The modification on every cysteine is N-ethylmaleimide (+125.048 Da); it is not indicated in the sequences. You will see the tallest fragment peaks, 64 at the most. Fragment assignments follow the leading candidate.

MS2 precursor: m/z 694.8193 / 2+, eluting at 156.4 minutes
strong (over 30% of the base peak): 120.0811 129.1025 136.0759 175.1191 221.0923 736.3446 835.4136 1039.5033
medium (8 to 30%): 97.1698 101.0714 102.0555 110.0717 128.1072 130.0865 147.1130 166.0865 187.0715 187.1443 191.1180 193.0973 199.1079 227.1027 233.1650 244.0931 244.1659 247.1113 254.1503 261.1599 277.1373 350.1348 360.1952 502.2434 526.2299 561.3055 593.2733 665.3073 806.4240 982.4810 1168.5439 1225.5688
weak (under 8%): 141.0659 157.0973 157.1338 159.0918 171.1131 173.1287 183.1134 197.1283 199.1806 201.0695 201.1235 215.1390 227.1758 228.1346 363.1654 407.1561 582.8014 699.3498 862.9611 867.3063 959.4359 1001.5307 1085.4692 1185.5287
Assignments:
102.06 immonium E
120.08 immonium F
136.08 immonium Y
171.11 int VA
175.12 y1
187.07 int GE
193.10 a2
221.09 b2
244.09 int GEG
350.13 b3
407.16 b4
502.24 y3
665.31 y4
736.34 y5
835.41 y6
982.48 y7
1039.50 y8
1168.54 y9
1225.57 y10
Proposed sequence: YGEGFVAYCVR [near certain, 99%]
PTMs: only the fixed ones; Elemental formula: C64H89N15O18S; Protein's organism: Drosophila melanogaster; Precursor neutral mass: 1387.624 Da; Residues whose order the peaks leave open: C9-V10

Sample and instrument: Biological source: Drosophila melanogaster. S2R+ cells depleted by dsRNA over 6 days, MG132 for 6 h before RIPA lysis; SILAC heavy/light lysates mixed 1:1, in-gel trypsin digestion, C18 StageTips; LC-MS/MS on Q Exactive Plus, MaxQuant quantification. Sample conditions: strain: S2R+; material: cells; genotype: control knockdown (lacZ dsRNA). Digestion protease: trypsin. Tandem mass spectra were obtained on Q Exactive Plus by means of HCD fragmentation.